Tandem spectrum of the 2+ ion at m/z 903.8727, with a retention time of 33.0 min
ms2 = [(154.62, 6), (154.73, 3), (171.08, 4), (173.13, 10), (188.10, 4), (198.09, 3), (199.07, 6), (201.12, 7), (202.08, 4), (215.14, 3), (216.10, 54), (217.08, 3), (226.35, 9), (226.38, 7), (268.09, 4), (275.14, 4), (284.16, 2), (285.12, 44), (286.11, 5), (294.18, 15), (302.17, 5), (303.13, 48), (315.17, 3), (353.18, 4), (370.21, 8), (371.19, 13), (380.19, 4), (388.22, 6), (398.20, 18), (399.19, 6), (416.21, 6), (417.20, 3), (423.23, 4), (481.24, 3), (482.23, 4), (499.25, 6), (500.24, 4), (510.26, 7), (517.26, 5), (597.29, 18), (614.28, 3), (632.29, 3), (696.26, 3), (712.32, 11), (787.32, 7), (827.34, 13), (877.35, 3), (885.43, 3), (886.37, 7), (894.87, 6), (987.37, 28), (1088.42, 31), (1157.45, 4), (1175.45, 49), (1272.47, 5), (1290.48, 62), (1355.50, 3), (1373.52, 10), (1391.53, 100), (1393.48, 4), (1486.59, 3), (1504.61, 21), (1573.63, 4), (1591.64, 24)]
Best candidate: TNSLTDSTC[+57.0215]DDSSEFK
Est. probability: 99%
Molecular formula: C71H111N19O34S; Precursor mass error: +2.6 ppm; Matched intensity: 88%; Backbone bonds with an ion: 13 of 15; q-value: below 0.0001; Source protein: E3 ubiquitin-protein ligase MYCBP2 (MYCBP2, O75592); Protein positions: 2943-2958; Species: Homo sapiens; Precursor neutral mass: 1805.731 Da; Order not fixed by the main ion series: T1-N2, F15-K16
Fragment matches:
173.13: internal SL-CO
188.10: a2
198.09: b2-H2O
199.07: b2-NH3
201.12: internal SL
202.08: internal NS
215.14: internal LT
216.10: b2
275.14: a3
284.16: internal SLT-H2O
285.12: b3-H2O
286.11: b3-NH3
294.18: y2
302.17: internal SLT
303.13: b3
315.17: internal NSL
388.22: a4
398.20: b4-H2O
399.19: b4-NH3
416.21: b4
423.23: y3
499.25: b5-H2O
500.24: b5-NH3
510.26: y4
517.26: b5
597.29: y5
614.28: b6-H2O
632.29: b6
696.26: y12(2+)
712.32: y6
787.32: y14-H2O(2+)
827.34: y7
894.87: p-H2O(2+)
987.37: y8
1088.42: y9
1157.45: y10-H2O
1175.45: y10
1272.47: y11-H2O
1290.48: y11
1373.52: y12-H2O
1391.53: y12
1486.59: y13-H2O
1504.61: y13
1573.63: y14-H2O
1591.64: y14

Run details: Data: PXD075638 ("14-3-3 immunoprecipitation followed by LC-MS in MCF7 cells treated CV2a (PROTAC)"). The sample was sourced from Homo sapiens. Protease used: trypsin. MS/MS on Orbitrap Exploris 480, fragmentation by HCD.